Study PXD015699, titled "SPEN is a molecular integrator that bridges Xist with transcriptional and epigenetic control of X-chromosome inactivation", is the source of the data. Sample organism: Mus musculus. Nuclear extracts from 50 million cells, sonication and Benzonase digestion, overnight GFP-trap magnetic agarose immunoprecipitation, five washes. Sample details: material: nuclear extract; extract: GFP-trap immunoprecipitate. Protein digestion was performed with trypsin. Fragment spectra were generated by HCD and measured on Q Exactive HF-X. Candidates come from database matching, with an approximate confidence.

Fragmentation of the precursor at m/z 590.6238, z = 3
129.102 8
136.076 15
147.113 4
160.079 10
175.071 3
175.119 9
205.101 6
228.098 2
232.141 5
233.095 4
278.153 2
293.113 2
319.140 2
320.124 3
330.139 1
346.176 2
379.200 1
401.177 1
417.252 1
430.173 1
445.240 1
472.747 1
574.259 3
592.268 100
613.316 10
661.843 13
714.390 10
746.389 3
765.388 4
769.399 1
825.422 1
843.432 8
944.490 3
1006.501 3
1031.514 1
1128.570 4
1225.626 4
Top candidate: MTGSAPPPSPTPNKEMK
Confidence: almost certain
Lower-ranked matches: -
Protein: Zinc finger MYM-type protein 2 (Zmym2, Q9CU65) | Position in protein: 829-845 | Taxon: Mus musculus
Matched peaks: 147.113 y1 +K; 278.153 y2 +M; 746.389 y6; 944.490 y8 +PT; 472.747 y8++; 1031.514 y9 +S; 1128.570 y10 +P; 1225.626 y11 +P; 613.316 y11++; 661.843 y12++ +P; 233.095 b2 +MT; 129.102 y1-H2O; 430.173 b5-H2O; 205.101 a2; 379.200 int PPPS